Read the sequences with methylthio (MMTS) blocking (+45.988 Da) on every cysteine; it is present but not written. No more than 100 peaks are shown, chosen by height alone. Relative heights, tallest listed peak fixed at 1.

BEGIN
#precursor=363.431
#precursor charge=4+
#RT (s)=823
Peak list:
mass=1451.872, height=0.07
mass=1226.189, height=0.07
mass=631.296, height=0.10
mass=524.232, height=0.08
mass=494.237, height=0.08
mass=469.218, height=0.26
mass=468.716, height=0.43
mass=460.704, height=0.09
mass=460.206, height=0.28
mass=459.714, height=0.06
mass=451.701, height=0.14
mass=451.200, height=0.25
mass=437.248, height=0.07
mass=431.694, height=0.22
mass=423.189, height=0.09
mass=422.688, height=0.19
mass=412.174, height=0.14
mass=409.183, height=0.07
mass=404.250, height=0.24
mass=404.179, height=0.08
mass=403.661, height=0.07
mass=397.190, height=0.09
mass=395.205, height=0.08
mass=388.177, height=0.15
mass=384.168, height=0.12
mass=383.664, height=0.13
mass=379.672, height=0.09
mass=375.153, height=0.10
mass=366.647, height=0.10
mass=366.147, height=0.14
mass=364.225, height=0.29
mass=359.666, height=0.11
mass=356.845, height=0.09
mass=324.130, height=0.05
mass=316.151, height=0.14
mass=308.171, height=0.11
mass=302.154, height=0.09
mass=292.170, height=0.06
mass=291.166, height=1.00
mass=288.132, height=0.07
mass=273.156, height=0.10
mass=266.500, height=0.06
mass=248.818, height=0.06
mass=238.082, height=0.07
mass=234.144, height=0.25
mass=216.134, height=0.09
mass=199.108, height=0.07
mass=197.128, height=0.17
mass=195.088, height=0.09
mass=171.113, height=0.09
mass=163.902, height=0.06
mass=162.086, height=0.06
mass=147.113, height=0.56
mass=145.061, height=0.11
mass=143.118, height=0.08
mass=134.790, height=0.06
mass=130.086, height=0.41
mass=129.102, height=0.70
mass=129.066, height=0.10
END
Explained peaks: 129.102 y1-H2O | 130.086 y1-NH3 | 143.118 a2 | 145.061 int(SG) | 147.113 y1 | 171.113 b2 | 195.088 int(GH) | 216.134 y2-H2O | 234.144 y2 | 273.156 y3-H2O | 288.132 b9+++ | 291.166 y3 | 292.170 y3 isotope | 308.171 b3 | 316.151 b6++ | 324.130 int(GHE) | 359.666 b7++ | 388.177 b8++ | 404.250 y4 | 422.688 b9-H2O++ | 423.189 b9-H2O++ isotope | 431.694 b9++ | 451.200 b10-H2O++ | 451.701 b10-H2O++ isotope | 460.206 b10++ | 460.704 b10++ isotope | 494.237 b5 | 524.232 b11++ | 631.296 b6
Candidate: LGHEGHSGSGQLGSK
Conf.: high, 99%
Mods: none; Chemical formula: C59H95N21O22; Calculated mass: 1449.6961 Da; Bonds covered: 12 of 14; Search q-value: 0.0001; Precursor neutral mass: 1449.695 Da; Residues whose order the peaks leave open: L1-G2, E4-G5

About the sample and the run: The sample comes from Marchantia polymorpha. The digesting enzyme was trypsin. Instrument: Orbitrap Exploris 480; fragmentation: HCD.